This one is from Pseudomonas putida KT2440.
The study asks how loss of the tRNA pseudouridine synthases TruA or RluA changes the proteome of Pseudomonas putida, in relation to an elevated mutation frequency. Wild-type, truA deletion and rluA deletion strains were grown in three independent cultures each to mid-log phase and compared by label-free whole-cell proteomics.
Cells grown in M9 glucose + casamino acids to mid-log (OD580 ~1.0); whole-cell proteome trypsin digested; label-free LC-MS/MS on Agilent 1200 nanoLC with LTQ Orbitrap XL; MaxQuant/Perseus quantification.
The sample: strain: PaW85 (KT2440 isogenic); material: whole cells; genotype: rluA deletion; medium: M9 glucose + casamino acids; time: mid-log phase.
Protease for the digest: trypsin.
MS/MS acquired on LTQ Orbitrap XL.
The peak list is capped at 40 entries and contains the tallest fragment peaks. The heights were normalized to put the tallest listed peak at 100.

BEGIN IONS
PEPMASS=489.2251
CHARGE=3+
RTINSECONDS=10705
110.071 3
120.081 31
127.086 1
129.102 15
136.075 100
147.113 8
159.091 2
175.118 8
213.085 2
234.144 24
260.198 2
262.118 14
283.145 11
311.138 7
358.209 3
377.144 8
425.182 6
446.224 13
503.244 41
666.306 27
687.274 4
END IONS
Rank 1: YFNFDIYGPDSK, 99%
Mods: none | Molecular formula: C70H92N14O21 | Monoisotopic mass: 1464.6561 Da | Matched intensity: 94% | Species: Pseudomonas putida | Precursor neutral mass: 1464.653 Da
Annotation: 120.081 (Imm-F), 129.102 (y1-H2O), 136.075 (Imm-Y), 147.113 (y1), 213.085 (int. PD), 234.144 (y2), 262.118 (int. FN), 283.145 (a2), 311.138 (b2), 377.144 (int. NFD), 425.182 (b3), 446.224 (y4), 503.244 (y5), 666.306 (y6), 687.274 (b5)